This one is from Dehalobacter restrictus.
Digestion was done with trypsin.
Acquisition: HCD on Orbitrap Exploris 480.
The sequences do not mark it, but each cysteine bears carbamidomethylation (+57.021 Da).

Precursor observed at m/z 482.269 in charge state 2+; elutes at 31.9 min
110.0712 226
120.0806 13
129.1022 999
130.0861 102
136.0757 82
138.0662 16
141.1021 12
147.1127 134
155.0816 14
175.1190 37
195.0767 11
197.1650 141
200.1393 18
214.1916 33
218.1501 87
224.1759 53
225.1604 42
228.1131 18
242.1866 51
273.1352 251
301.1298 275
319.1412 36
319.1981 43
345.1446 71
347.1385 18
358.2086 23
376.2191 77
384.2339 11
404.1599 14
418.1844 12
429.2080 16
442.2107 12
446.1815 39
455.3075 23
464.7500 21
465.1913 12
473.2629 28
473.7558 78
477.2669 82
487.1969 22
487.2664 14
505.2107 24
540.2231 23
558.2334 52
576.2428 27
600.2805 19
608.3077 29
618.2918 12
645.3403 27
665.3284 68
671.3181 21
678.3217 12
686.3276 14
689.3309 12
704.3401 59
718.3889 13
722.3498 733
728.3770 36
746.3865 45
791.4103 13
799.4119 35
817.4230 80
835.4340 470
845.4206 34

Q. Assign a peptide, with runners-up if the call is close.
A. KLGGMTGTAK, confident, 99%

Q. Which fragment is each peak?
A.
129.1022	y1-H2O
130.0861	y1-NH3
147.1127	y1
200.1393	y2-H2O
214.1916	a2
218.1501	y2
224.1759	b2-H2O
225.1604	b2-NH3
242.1866	b2
319.1981	y3
347.1385	internal GGMT
358.2086	y4-H2O
376.2191	y4
473.2629	precursor-H2O++
473.7558	precursor-NH3++
477.2669	y5
487.2664	b5
608.3077	y6
645.3403	b7
665.3284	y7
704.3401	y8-H2O
718.3889	a8
722.3498	y8
728.3770	b8-H2O
746.3865	b8
799.4119	b9-H2O
817.4230	b9
835.4340	y9

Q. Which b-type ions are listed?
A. b2, b5, b7, b8 and b9.

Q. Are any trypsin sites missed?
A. 1: after K1.